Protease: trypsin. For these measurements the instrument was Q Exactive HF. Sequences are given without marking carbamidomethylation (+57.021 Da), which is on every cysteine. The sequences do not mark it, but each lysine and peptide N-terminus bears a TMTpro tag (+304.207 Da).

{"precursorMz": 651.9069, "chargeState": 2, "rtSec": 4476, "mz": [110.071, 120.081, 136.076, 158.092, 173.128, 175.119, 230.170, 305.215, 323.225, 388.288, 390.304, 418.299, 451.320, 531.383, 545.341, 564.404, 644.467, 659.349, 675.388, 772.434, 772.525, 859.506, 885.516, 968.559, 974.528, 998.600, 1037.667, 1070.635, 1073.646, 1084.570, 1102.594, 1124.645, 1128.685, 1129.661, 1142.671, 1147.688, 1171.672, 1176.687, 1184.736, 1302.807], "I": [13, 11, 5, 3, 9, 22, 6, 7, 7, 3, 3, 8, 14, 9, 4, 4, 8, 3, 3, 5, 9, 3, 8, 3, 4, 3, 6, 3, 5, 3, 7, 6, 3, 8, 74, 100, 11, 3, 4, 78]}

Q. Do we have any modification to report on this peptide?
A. No, none.

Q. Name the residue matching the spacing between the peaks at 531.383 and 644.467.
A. The separation is 113.084, consistent with leucine or isoleucine (L/I) at residue mass 113.084.

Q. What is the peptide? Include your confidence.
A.
#1 LLLQLQDR | 0.99

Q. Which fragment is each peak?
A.
y1-NH3	158.09
y1	175.12
whole tag	305.22
a1	390.30
b1	418.30
b2	531.38
b3	644.47
y5	659.35
y6	772.43
b4	772.53
y7	885.52
precursor	1302.81

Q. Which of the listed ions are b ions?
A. b1, b2, b3 and b4.

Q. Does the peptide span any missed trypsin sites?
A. None.

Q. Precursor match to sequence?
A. The calculated value is m/z 651.9069, and the resulting error is +0.1 ppm.